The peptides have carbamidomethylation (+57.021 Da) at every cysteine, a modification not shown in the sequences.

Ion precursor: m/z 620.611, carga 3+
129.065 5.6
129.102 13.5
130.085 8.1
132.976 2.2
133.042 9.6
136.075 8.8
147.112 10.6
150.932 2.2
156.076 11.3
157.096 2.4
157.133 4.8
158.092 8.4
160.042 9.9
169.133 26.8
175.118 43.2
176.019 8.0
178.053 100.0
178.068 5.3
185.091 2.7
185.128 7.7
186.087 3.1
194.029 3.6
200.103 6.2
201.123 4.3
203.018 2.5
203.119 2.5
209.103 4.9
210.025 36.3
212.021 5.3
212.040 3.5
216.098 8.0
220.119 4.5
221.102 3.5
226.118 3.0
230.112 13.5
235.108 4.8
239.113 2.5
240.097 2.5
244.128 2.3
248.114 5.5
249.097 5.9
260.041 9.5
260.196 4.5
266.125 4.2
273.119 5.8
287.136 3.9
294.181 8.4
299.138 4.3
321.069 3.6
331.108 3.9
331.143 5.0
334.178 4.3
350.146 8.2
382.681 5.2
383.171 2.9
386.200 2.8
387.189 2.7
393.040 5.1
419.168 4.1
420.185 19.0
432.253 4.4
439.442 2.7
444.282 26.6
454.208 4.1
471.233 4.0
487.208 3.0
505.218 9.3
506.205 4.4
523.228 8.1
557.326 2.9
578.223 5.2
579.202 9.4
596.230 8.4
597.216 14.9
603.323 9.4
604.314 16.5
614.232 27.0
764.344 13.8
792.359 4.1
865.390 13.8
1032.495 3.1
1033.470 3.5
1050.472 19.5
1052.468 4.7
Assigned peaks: [(147.112, "y1"), (260.196, "y2"), (444.282, "y4"), (604.314, "y5"), (764.344, "y6"), (382.681, "y6++"), (865.390, "y7"), (1050.472, "y9"), (266.125, "b2"), (454.208, "b4"), (614.232, "b5"), (129.102, "y1-H2O"), (130.085, "y1-NH3"), (248.114, "b2-H2O"), (249.097, "b2-NH3"), (350.146, "b3-NH3"), (596.230, "b5-H2O"), (597.216, "b5-NH3"), (792.359, "b7-H2O"), (287.136, "int GQT"), (386.200, "int VGQT"), (133.042, "imm(C(cam))")]
First choice: QHTSCPVGQTCCPSLK (99%)
Mods: only the fixed ones
Elemental formula: C74H122N24O26S3
Theoretical neutral mass: 1858.8124 Da
Explained intensity: 31%
Bonds covered: 10 of 15
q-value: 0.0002
Observed mass: 1858.811 Da
Peptide ends: one end was not made by the enzyme

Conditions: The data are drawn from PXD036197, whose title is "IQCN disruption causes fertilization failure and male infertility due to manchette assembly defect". The sample material stems from Mus musculus. The sample: strain: C57BL/6J; material: testis; time: 8 weeks of age; extract: calmodulin immunoprecipitation eluate. Enzyme: trypsin. For these measurements the instrument was Q Exactive HF. Fragment peaks have been charge-reduced to 1+ wherever their charge could be determined.